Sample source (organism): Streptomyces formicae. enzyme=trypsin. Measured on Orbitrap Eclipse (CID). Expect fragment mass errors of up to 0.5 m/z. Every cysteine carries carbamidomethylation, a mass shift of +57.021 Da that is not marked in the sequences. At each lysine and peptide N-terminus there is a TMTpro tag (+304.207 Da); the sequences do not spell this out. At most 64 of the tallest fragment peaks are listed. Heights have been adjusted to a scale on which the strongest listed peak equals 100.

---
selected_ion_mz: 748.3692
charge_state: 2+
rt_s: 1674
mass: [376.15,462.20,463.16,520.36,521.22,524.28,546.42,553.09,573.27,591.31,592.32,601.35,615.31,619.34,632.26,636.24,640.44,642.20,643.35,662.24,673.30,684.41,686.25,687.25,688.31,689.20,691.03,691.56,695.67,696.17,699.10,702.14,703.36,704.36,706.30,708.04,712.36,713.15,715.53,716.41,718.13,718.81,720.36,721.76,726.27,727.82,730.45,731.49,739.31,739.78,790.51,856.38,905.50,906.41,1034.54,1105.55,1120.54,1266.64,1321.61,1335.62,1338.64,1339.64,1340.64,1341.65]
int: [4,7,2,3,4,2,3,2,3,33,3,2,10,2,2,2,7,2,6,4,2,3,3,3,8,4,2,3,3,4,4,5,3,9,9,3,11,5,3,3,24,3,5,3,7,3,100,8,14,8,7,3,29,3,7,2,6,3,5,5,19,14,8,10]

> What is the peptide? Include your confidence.
1. ASQAQDEASER: 99%

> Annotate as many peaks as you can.
462.20 (y4) | 463.16 (y4 M+1) | 591.31 (y5) | 592.32 (y5 M+1) | 688.31 (y6-H2O) | 689.20 (y6-H2O M+1) | 706.30 (y6) | 739.31 (precursor-H2O++) | 790.51 (b5) | 905.50 (b6 or y8) | 1034.54 (b7) | 1105.55 (b8) | 1120.54 (y10) | 1321.61 (b10)

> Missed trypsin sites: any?
Missed sites: 0.

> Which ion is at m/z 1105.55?
The peak at m/z 1105.55 is b8: the first 8 residues (ASQAQDEA), charge 1+.

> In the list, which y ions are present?
y4, y5, y6 and y10.